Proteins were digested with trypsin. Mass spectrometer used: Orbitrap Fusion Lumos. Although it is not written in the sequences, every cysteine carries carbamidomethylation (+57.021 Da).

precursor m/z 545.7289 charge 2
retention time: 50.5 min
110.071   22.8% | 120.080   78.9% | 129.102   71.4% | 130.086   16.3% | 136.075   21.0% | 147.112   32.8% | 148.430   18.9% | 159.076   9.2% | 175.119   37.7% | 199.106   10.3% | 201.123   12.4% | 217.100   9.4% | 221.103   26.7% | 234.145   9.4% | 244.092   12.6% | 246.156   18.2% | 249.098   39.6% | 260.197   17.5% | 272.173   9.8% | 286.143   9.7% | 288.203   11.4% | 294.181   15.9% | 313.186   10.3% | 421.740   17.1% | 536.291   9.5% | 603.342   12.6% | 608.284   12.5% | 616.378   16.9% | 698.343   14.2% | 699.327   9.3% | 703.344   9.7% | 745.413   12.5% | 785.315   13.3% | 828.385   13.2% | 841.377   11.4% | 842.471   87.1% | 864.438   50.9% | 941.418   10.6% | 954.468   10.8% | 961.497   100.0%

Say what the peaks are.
{"147.112": "y1 +K", "294.181": "y2 +F", "785.315": "y6", "159.076": "b2 +GT", "129.102": "y1-H2O", "130.086": "y1-NH3", "120.080": "F immonium"}

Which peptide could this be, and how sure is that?
1) GTFNM[Oxidation]DDFK [99%]

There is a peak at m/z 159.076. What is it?
The peak at m/z 159.076 comes from b2, that is, the first 2 residues (GT), charge 1+.

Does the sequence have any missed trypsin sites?
Count: 0.